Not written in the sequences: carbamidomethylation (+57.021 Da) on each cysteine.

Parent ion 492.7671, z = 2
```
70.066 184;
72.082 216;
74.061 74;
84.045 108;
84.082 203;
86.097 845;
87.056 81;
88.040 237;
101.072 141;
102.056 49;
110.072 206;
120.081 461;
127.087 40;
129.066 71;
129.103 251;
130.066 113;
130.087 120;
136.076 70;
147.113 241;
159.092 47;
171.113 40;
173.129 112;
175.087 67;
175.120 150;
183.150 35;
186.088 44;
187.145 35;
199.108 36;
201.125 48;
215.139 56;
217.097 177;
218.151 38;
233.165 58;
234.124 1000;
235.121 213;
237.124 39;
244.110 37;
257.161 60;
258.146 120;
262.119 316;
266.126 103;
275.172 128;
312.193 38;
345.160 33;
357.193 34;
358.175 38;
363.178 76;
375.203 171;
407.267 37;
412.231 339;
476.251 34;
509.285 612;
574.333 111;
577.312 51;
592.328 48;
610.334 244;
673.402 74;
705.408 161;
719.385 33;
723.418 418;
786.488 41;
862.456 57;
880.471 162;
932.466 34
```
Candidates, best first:
1. NFLTPHQK: high, 99%
Modified residues: none
Molecular formula: C45H69N13O12
Bond coverage: 6 of 7
Neutral mass: 983.520 Da
Peptide ends: one end was not made by the enzyme
Stretches of unproven order: N1-F2
Identified fragments:
- a(2)+, 234.12
- immonium L/I, 86.10
- y(4)+, 509.29
- immonium F, 120.08
- y(6)+, 723.42
- y(3)+, 412.23
- b(2)+, 262.12
- y(1)-H2O+, 129.10
- y(5)+, 610.33
- y(1)+, 147.11
- int PH, 235.12
- immonium H, 110.07
- immonium K-NH3, 84.08
- immonium P, 70.07
- b(3)+, 375.20
- y(6)-H2O+, 705.41
- immonium Q, 101.07
- y(2)+, 275.17
- y(1)-NH3+, 130.09
- y(2)-NH3+, 258.15
- immonium Q-NH3, 84.05
- int HQ, 266.13
- a(1)+, 87.06
- int PHQ, 363.18
- immonium T, 74.06
- y(2)-H2O+, 257.16
- int LT, 215.14
- y(5)-H2O+, 592.33
- int TP-CO, 171.11
- int LTP, 312.19
- b(3)-NH3+, 358.18
- b(2)-H2O+, 244.11
- int TP, 199.11
- int LT-CO, 187.15
- b(4)+, 476.25
- b(3)-H2O+, 357.19

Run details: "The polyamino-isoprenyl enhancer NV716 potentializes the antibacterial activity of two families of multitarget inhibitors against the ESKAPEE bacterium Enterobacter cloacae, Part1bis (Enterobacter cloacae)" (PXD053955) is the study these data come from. The sample analysed here came from Enterobacter cloacae. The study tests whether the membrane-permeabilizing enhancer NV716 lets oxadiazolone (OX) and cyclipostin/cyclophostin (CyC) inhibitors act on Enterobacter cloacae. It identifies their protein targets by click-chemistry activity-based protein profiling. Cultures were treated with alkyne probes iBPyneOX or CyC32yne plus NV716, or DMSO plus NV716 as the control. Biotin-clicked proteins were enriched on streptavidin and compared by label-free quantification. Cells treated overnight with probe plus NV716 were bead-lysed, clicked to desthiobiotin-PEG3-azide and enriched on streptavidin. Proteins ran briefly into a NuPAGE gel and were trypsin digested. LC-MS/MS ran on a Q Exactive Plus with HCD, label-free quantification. The sample: strain: ATCC 23355; material: cell lysate; extract: streptavidin enrichment of click-labelled proteins. Digestion enzyme: trypsin. Run on Q Exactive Plus. Where isotope peaks gave a fragment's charge, it was converted to its singly charged m/z.